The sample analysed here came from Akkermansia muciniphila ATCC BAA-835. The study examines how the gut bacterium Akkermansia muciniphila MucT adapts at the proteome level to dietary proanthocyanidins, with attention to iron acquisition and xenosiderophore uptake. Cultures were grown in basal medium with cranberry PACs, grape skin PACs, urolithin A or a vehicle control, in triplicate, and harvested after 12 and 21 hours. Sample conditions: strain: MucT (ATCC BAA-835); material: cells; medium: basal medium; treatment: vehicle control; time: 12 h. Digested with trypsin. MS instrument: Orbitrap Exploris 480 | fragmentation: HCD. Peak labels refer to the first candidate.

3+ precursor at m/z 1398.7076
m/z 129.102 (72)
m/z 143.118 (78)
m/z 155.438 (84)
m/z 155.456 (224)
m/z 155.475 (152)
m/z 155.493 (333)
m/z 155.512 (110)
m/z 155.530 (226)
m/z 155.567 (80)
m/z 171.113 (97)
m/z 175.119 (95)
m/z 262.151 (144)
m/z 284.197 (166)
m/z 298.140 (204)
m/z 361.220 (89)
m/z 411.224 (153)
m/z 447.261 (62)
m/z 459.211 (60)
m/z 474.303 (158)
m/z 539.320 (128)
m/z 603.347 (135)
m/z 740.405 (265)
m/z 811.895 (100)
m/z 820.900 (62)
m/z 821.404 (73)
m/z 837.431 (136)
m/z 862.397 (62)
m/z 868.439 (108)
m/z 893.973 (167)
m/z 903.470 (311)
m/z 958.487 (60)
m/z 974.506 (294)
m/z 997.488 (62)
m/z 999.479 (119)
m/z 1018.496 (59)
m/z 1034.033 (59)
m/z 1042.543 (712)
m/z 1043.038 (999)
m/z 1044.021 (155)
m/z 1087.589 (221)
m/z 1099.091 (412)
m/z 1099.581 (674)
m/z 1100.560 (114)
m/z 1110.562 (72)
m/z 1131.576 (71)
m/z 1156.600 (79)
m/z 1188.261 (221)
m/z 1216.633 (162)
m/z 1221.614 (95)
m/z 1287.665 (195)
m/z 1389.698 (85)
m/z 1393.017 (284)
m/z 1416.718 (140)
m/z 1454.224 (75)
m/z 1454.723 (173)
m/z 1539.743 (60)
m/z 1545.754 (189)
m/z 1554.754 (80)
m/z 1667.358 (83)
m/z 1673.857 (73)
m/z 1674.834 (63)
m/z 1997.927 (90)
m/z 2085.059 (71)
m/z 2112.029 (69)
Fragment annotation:
143.118: a2
171.113: b2
175.119: y1
262.151: y2
284.197: b3
298.140: int. PAE
361.220: y3
411.224: int. IPAE
447.261: b4
459.211: int. TIED
474.303: y4
539.320: int. PAELK
603.347: y5
740.405: y6
811.895: b15-18^2
820.900: b15^2
821.404: b15^2 M+1
837.431: y14^2
862.397: b8
868.439: b16-18^2
893.973: y15^2
903.470: y7
958.487: y16^2
974.506: y8
999.479: b18^2
1018.496: b9
1034.033: y18-17^2
1042.543: y18^2
1043.038: y18^2 M+1
1087.589: y9
1099.091: y19^2
1131.576: b10
1156.600: y20^2
1216.633: y10
1287.665: y11
1389.698: b25^2
1393.017: precursor-17^3
1416.718: y12
1454.224: b26^2
1454.723: b26^2 M+1
1539.743: b14
1545.754: y13
1673.857: y14
Interpretation: AVIYADNDRLGSTYTIEDIPAELKEEAELAYHELVSR
Confidence: 99%
Elemental formula: C185H289N47O64 | Mass error: +4.9 ppm | Backbone bonds with an ion: 27 of 36 | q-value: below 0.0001 | Organism: Akkermansia muciniphila | Stretches of unproven order: A1-V2, A5-D8, G11-Y14, I16-E17, P20-A21